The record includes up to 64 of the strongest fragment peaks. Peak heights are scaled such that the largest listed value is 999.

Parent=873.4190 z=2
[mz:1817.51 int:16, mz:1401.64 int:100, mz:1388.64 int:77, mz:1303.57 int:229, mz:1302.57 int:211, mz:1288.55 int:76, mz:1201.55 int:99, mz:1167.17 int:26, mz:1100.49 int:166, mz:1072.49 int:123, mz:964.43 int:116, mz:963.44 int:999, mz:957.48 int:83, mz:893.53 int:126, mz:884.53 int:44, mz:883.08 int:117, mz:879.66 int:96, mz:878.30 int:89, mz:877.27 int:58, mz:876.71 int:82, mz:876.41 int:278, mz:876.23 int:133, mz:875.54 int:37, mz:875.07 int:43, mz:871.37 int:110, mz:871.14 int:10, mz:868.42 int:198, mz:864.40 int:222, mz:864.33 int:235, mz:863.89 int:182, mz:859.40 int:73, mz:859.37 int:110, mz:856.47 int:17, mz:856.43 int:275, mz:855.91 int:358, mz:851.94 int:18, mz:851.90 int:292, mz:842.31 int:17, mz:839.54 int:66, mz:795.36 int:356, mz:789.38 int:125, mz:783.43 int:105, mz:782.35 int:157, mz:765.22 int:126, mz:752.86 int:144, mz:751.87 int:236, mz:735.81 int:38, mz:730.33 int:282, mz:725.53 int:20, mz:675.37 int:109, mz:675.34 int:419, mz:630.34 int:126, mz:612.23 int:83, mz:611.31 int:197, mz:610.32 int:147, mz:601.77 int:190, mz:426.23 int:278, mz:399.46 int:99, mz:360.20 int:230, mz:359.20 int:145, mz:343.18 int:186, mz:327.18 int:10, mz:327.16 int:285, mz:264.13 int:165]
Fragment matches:
ion	m/z
y3 +PSR	359.20
y7	789.38
y8 +S	876.41
y9 +S	963.44
y10 +H	1100.49
y11 +T	1201.55
y12 +T	1302.57
y13 +V	1401.64
y14^2 +T	751.87
y15^2 +S	795.36
b9	957.48
b10 +D	1072.49
b12 +SE	1288.55
y8-NH3	859.37
b4-H2O	426.23
prec-H2O^2	864.40
y12+i	1303.57
Leading candidate: [Carbamidomethyl]-VSTVTTHSSDSEVPSR
Match probability: 85%
Formula: C70H116N22O30
Calculated monoisotopic mass: 1744.8228 Da
Matched intensity: 39%
Bonds covered: 12 of 15
Protein match: Clusterin (Clu, Q06890)
Position in protein: 385-400
Organism: Mus musculus
Stretches of unproven order: S11-E12, P14-R16

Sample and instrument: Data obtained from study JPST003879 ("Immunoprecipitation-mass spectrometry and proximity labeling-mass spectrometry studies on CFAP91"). The sample was taken from Mus musculus. The sample: method: nanoLC-MS/MS, timsTOF Pro. Enzyme used for proteolysis: trypsin.